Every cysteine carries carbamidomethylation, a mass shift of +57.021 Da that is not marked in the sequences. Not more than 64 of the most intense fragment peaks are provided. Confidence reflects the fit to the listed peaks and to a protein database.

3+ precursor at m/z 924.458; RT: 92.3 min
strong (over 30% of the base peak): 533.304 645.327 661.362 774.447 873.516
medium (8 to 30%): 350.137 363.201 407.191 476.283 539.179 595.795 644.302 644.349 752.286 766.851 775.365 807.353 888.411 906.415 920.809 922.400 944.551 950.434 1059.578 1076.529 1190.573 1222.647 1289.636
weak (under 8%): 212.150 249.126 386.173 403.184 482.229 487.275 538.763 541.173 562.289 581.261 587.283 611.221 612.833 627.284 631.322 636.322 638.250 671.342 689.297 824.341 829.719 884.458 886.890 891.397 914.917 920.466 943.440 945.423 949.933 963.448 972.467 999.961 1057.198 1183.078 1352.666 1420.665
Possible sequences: {"FTGTPDSTVGLNVMEYDAVIQGLSTR": 0.99}
Mods: none | Chemical formula: C120H191N31O42S | Calculated mass: 2770.3484 Da | Explained intensity: 63% | Measured neutral mass: 2770.352 Da | Order taken from the database: F1-T2, G3-T4, P5-T8, S24-R26
Fragment matches: 363.201 (y3), 476.283 (y4), 533.304 (y5), 661.362 (y6), 774.447 (y7), 873.516 (y8), 944.551 (y9), 1059.578 (y10), 1222.647 (y11), 1183.078 (y22++), 249.126 (b2), 407.191 (b4), 807.353 (b8), 906.415 (b9), 963.448 (b10), 1076.529 (b11), 1190.573 (b12), 1289.636 (b13), 1420.665 (b14), 888.411 (b9-H2O), 945.423 (b10-H2O), 350.137 (internal YDA), 403.184 (internal DSTV), 539.179 (internal MEYD)

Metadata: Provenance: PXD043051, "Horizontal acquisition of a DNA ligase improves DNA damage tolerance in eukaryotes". Taxon: Adineta vaga. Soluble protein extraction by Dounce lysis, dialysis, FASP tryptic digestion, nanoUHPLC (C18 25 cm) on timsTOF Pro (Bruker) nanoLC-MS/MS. The sample: material: whole animal soluble protein extract. The proteins were cleaved with trypsin. Source instrument: timsTOF Pro.